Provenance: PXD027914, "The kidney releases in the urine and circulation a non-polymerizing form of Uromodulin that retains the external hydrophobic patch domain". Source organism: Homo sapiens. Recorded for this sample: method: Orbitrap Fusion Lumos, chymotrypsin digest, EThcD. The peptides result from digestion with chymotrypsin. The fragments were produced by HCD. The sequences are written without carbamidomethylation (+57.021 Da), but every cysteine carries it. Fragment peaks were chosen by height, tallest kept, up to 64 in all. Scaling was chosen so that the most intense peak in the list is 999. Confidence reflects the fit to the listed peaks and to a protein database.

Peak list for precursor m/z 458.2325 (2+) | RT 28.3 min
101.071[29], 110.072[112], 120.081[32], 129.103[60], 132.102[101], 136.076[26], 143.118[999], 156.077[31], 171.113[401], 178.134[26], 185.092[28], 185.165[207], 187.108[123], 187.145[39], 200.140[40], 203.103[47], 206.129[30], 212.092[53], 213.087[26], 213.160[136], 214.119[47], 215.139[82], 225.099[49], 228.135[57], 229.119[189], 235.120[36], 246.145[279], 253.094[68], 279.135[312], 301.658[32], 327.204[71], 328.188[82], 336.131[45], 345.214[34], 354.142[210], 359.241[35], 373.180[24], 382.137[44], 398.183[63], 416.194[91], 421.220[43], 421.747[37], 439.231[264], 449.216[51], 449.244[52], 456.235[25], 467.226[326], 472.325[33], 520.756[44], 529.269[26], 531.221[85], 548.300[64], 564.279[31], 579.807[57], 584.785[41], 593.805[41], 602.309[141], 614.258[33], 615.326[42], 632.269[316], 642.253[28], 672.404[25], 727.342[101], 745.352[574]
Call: AVLTDHPY
Match confidence: confident
Chemical formula: C42H62N10O13
Monoisotopic mass: 914.4498 Da
Mass error: +0.7 ppm
Matched intensity: 63%
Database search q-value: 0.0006
Protein's organism: Homo sapiens
Observed mass: 914.450 Da
Termini: one end was not made by the enzyme
Fragment ions:
immonium H: 110.072
immonium Y: 136.076
a2: 143.118
b2: 171.113
int VL-CO: 185.165
int LT-CO: 187.145
int VL: 213.160
int LT: 215.139
int DH-CO: 225.099
int HP: 235.120
int DH: 253.094
y2: 279.135
int TDH-H2O: 336.131
int TDH: 354.142
y6++: 373.180
y3-H2O: 398.183
y3: 416.194
int LTDH: 467.226
y4: 531.221
y5-H2O: 614.258
y5: 632.269
y6-H2O: 727.342
y6: 745.352